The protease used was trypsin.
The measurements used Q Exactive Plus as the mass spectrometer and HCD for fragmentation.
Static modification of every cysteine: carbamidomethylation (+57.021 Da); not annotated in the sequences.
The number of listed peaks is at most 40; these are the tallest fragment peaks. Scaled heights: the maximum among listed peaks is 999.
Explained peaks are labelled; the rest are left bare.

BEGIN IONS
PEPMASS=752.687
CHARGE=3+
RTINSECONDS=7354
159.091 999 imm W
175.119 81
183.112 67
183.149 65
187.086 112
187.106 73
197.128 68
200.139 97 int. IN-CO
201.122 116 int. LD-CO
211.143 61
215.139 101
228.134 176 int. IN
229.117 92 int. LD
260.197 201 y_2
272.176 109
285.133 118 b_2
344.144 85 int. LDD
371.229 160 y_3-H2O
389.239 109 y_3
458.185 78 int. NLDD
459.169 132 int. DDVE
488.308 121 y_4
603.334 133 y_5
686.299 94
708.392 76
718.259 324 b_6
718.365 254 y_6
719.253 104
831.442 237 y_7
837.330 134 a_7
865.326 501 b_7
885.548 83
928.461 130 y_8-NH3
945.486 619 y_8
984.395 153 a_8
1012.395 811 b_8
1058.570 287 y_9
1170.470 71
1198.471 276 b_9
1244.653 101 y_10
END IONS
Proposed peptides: {"HFGCTDFFWINLDDVEIK": 0.99}
Modified residues: only the fixed ones
Formula: C105H146N24O30S
Share of listed intensity explained: 85%
Bonds covered: 12 of 17
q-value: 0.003
Precursor neutral mass: 2255.039 Da
Order taken from the database: H1-F2, G3-D6, I17-K18